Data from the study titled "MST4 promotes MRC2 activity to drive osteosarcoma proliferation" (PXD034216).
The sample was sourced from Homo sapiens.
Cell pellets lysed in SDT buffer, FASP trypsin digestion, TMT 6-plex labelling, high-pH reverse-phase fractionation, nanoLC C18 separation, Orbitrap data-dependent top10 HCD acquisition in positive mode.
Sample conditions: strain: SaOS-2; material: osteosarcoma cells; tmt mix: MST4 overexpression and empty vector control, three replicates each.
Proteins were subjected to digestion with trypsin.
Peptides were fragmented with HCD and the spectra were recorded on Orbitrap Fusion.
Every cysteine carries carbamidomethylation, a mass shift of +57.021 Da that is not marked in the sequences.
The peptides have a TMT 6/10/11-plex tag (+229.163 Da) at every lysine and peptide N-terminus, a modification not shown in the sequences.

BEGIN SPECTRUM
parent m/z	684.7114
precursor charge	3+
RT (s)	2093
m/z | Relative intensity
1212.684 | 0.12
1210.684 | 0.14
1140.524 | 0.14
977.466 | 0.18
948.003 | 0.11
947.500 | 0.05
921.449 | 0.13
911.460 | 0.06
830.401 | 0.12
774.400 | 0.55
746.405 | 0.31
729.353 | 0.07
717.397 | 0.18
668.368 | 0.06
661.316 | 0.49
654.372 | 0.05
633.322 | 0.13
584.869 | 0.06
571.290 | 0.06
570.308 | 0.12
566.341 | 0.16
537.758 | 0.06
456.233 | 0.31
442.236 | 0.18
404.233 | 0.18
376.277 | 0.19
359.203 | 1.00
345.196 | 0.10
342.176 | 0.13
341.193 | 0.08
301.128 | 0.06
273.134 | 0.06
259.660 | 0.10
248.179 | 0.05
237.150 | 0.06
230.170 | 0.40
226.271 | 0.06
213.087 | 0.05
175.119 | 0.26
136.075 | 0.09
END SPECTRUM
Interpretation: DFGGVTN[+0.9840]GKPEDK 0.35
Neutral mass: 2051.112 Da
Identified fragments:
- tag ion, 230.170
- y_2-18^2, 237.150
- b_1, 345.196
- y_4^2, 359.203
- y_1, 376.277
- y_6^2, 566.341
- b_9^2, 668.368
- y_4, 717.397
- b_7, 921.449